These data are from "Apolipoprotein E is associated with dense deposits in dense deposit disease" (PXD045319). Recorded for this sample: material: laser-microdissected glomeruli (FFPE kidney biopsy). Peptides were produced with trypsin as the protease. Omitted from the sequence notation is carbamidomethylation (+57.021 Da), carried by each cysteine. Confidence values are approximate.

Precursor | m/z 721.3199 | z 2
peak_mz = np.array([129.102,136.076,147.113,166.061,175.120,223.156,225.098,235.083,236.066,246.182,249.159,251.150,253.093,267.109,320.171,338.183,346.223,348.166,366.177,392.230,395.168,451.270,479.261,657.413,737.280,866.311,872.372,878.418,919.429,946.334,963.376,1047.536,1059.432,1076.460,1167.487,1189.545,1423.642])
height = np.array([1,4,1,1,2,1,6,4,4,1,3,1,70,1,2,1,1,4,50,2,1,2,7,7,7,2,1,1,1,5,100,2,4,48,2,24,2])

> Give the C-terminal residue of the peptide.
Arginine, i.e. R.

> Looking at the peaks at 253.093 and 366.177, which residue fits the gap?
The gap is 113.084, which matches leucine or isoleucine (L/I), residue mass 113.084.

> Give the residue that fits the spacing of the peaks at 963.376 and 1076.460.
The two peaks differ by 113.084; this matches leucine or isoleucine (L/I), residue mass 113.084.

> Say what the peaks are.
m/z 175.12: y1 +R
m/z 737.28: y5
m/z 963.38: y7 +PE
m/z 1076.46: y8 +L
m/z 1189.55: y9 +I
m/z 253.09: b2 +DH
m/z 366.18: b3 +I
m/z 479.26: b4 +L
m/z 1059.43: y8-NH3
m/z 235.08: b2-H2O
m/z 348.17: b3-H2O
m/z 225.10: a2
m/z 338.18: a3
m/z 223.16: internal HI-CO
m/z 251.15: internal HI

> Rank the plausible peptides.
DHILPENQCCR
Conf.: very strong, 99%

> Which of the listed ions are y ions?
y1, y5, y7, y8 and y9.

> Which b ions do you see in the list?
b2, b3 and b4.